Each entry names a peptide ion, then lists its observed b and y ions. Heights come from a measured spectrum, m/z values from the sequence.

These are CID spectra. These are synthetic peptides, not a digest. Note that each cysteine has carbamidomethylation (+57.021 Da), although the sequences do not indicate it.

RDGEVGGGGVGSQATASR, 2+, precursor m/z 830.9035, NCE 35
262.151	2	y2
272.135	28	b2
329.157	5	b3
333.188	4	y3
393.180	1	b9 2+
434.236	7	y4
442.715	3	b10 2+
458.199	38	b4
467.241	1	y10 2+
471.225	1	b11 2+
495.752	1	y11 2+
505.273	10	y5
514.741	3	b12 2+
524.263	1	y12 2+
552.773	1	y13 2+
557.268	14	b5
578.771	3	b13 2+
602.307	1	y14 2+
614.289	15	b6
633.331	7	y6
664.813	2	b15 2+
671.311	9	b7
695.339	1	y16 2+
700.332	4	b16 2+
720.363	9	y7
728.332	11	b8
743.848	3	b17 2+
752.853	2	y17 2+
777.385	22	y8
785.354	16	b9
876.453	9	y9
884.422	27	b10
933.475	13	y10
941.444	15	b11
990.496	12	y11
1028.476	13	b12
1047.518	15	y12
1104.539	38	y13
1156.534	23	b13
1203.608	63	y14
1227.571	20	b14
1328.619	12	b15
1332.650	3	y15
1389.672	100	y16
1399.656	10	b16
1486.688	21	b17
1504.699	25	y17

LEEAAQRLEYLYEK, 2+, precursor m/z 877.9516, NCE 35
276.155	10	y2
372.177	3	b3
399.709	2	b7 2+
439.219	45	y3
443.214	3	b4
456.251	2	b8 2+
479.250	1	y7 2+
514.251	2	b5
520.772	3	b9 2+
552.303	23	y4
557.301	1	y8 2+
602.304	18	b10 2+
621.330	2	y9 2+
642.309	2	b6
656.848	4	y10 2+
658.846	7	b11 2+
692.367	52	y11 2+
715.366	58	y5
740.378	3	b12 2+
756.888	87	y12 2+
798.410	30	b7
804.899	3	b13 2+
821.410	11	y13 2+
844.409	13	y6
911.495	18	b8
957.493	11	y7
1040.537	100	b9
1113.594	10	y8
1203.600	59	b10
1241.652	7	y9
1312.690	8	y10
1316.684	94	b11
1383.727	4	y11
1479.748	55	b12
1512.769	3	y12
1608.790	40	b13
1641.812	1	y13

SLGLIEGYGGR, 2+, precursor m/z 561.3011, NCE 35
175.119	1	y1
201.123	10	b2
232.140	3	y2
255.127	1	y5 2+
258.145	21	b3
289.162	14	y3
319.648	1	y6 2+
371.229	29	b4
376.190	3	y7 2+
432.732	1	y8 2+
452.225	12	y4
461.243	12	y9 2+
484.313	37	b5
509.247	55	y5
517.785	2	y10 2+
613.356	19	b6
638.289	100	y6
670.377	6	b7
751.373	94	y7
833.440	10	b8
864.457	7	y8
890.462	3	b9
921.479	53	y9
947.483	1	b10

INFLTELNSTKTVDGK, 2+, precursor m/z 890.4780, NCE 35
319.161	21	y3
375.203	34	b3
418.230	10	y4
475.251	3	y9 2+
488.287	13	b4
519.277	27	y5
589.334	12	b5
596.314	17	y11 2+
631.343	5	b11 2+
646.838	14	y12 2+
647.372	22	y6
681.867	5	b12 2+
703.380	32	y13 2+
718.377	22	b6
731.401	6	b13 2+
748.420	24	y7
776.914	85	y14 2+
788.914	5	b14 2+
817.425	21	b15 2+
831.461	18	b7
833.936	23	y15 2+
835.452	59	y8
945.504	13	b8
949.495	84	y9
1032.536	10	b9
1062.579	78	y10
1133.584	8	b10
1191.622	57	y11
1261.679	11	b11
1292.669	100	y12
1362.726	12	b12
1405.753	25	y13
1461.795	30	b13
1552.822	10	y14
1576.822	87	b14
1633.843	11	b15

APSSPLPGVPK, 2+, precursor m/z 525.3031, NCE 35
147.113	1	y1
169.097	7	b2
244.166	36	y2
249.158	1	y5 2+
256.129	5	b3
305.700	1	y6 2+
343.161	19	b4
343.234	19	y3
354.226	36	y7 2+
397.742	2	y8 2+
400.255	2	y4
440.214	1	b5
441.258	3	y9 2+
489.785	72	y10 2+
497.308	40	y5
553.298	14	b6
610.392	7	y6
650.351	1	b7
707.372	100	b8
707.445	100	y7
794.477	22	y8
806.441	57	b9
881.509	47	y9
903.493	2	b10
978.562	1	y10

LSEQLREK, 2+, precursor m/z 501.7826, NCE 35
147.113	2	y1
201.123	9	b2
276.155	4	y2
330.166	2	b3
337.203	5	y5 2+
364.208	1	b6 2+
401.725	37	y6 2+
428.730	2	b7 2+
432.257	21	y3
445.241	100	y7 2+
458.225	8	b4
545.341	28	y4
571.309	3	b5
673.399	35	y5
727.410	16	b6
802.442	34	y6
856.452	28	b7
889.474	15	y7

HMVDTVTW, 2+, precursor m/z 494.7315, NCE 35
205.097	56	y1
242.105	3	b4 2+
269.107	1	b2
306.145	86	y2
342.163	1	b6 2+
368.175	2	b3
392.687	10	b7 2+
405.213	3	y3
483.202	7	b4
506.261	1	y4
584.250	3	b5
621.288	1	y5
683.318	83	b6
720.356	1	y6
784.366	100	b7
851.397	1	y7

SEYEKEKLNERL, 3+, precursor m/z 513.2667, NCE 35
217.082	17	b2
288.203	3	y2
322.690	2	y5 2+
380.145	4	b3
383.666	1	b6 2+
386.737	4	y6 2+
417.246	3	y3
451.259	3	y7 2+
504.256	26	b8 2+
531.289	16	y4
561.277	1	b9 2+
579.828	21	y9 2+
637.283	1	b5
644.373	9	y5
661.359	100	y10 2+
766.325	2	b6
772.468	2	y6
894.420	2	b7
901.510	2	y7
1029.605	1	y8

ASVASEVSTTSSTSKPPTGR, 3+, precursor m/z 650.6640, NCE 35
232.140	1	y2
258.145	3	b3
264.150	1	y5 2+
328.198	1	y6 2+
329.182	7	b4
333.188	1	y3
416.214	2	b5
422.238	3	y8 2+
430.241	1	y4
465.754	5	y9 2+
509.270	7	y10 2+
527.294	23	y5
545.257	5	b6
559.794	7	y11 2+
610.318	15	y12 2+
644.325	2	b7
653.833	1	y13 2+
655.389	1	y6
703.368	50	y14 2+
712.349	2	b15 2+
731.357	3	b8
742.421	1	y7
760.876	1	b16 2+
767.889	31	y15 2+
809.402	1	b17 2+
811.405	100	y16 2+
832.405	1	b9
843.468	1	y8
846.924	90	y17 2+
888.437	1	b19 2+
896.458	22	y18 2+
930.500	1	y9
933.452	1	b10
939.974	2	y19 2+
1017.532	1	y10
1020.484	1	b11
1107.516	1	b12
1118.580	1	y11
1208.564	1	b13
1295.596	1	b14
1306.660	1	y13
1423.691	1	b15

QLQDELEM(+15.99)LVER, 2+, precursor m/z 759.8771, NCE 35
242.150	7	b2
304.162	63	y2
370.208	7	b3
403.230	45	y3
453.242	1	y7 2+
485.235	4	b4
516.314	44	y4
575.276	1	y9 2+
614.278	9	b5
639.306	23	y10 2+
663.349	60	y5
695.848	3	y11 2+
727.362	22	b6
792.392	100	y6
856.405	7	b7
905.476	66	y7
1003.440	6	b8
1034.519	25	y8
1116.524	14	b9
1149.546	53	y9
1215.593	23	b10
1277.604	29	y10
1344.635	9	b11
1390.688	1	y11

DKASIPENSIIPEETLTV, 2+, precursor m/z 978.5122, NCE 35
315.166	1	b3
332.218	1	y3
402.198	1	b4
433.266	1	y4
515.282	22	b5
528.272	1	b10 2+
562.308	1	y5
612.335	1	b6
633.340	1	b12 2+
691.351	1	y6
741.378	1	b7
762.383	1	b14 2+
788.404	82	y7
812.907	5	b15 2+
855.421	5	b8
869.449	8	b16 2+
901.488	22	y8
919.973	12	b17 2+
920.999	1	y17 2+
942.453	2	b9
1014.572	1	y9
1055.537	17	b10
1101.604	2	y10
1168.621	100	b11
1215.647	1	y11
1265.674	1	b12
1344.689	1	y12
1394.716	2	b13
1441.742	47	y13
1523.759	2	b14
1554.826	1	y14
1624.807	2	b15
1641.858	1	y15
1712.895	1	y16
1737.891	1	b16

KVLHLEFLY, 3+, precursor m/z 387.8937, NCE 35
171.131	1	b3 2+
182.081	100	y1
228.171	1	b2
295.165	2	y2
296.202	1	b5 2+
341.255	1	b3
411.213	1	y6 2+
434.258	13	b7 2+
442.234	15	y3
467.755	1	y7 2+
517.289	1	y8 2+
571.276	1	y4
591.398	1	b5
684.360	1	y5
720.440	1	b6
867.509	1	b7

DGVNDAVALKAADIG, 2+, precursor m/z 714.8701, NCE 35
272.124	2	b3
304.150	4	y3
344.205	1	y7 2+
375.187	2	y4
386.167	8	b4
429.258	1	y9 2+
446.225	5	y5
492.261	1	b10 2+
501.194	6	b5
522.290	2	y11 2+
527.780	4	b11 2+
563.299	6	b12 2+
572.231	9	b6
574.320	58	y6
579.312	1	y12 2+
620.812	93	b13 2+
628.846	3	y13 2+
657.357	1	y14 2+
671.299	31	b7
677.354	100	b14 2+
687.404	20	y7
742.337	12	b8
758.441	53	y8
855.421	54	b9
857.509	20	y9
928.546	7	y10
983.516	8	b10
1043.573	3	y11
1054.553	6	b11
1125.590	28	b12
1157.616	6	y12
1240.617	32	b13
1256.684	1	y13
1313.706	1	y14